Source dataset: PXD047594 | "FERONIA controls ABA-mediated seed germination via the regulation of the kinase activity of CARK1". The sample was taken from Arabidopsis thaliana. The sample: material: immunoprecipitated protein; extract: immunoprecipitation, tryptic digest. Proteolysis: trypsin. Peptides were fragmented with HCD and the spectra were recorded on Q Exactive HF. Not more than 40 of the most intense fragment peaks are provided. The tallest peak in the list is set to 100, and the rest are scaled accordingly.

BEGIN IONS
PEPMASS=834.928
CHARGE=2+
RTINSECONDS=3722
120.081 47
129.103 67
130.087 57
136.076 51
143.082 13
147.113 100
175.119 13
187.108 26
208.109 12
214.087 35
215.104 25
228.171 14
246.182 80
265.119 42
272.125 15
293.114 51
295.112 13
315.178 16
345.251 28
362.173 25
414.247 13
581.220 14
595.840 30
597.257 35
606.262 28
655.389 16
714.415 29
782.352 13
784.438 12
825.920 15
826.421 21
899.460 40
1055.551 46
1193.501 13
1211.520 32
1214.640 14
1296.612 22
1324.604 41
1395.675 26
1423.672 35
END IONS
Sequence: YEADFRPNMSIVVK 0.99
Modifications: none | Chemical formula: C75H117N19O22S | Monoisotopic mass: 1667.8341 Da | Matched intensity: 69% | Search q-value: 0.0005 | Neutral mass: 1667.841 Da | Specificity: one end was not made by the enzyme | Stretches of unproven order: Y1-E2, A3-D4, F5-R6, P7-S10
Interpreted peaks:
  120.081 F immonium
  129.103 y1-H2O
  130.087 y1-NH3
  136.076 Y immonium
  147.113 y1
  228.171 y2-H2O
  246.182 y2
  265.119 a2
  293.114 b2
  345.251 y3
  595.840 y10(2+)
  597.257 b10-H2O(2+)
  606.262 b10(2+)
  782.352 b6
  825.920 prec-H2O(2+)
  826.421 prec-NH3(2+)
  1193.501 b10-H2O
  1211.520 b10
  1296.612 a11
  1324.604 b11
  1395.675 a12
  1423.672 b12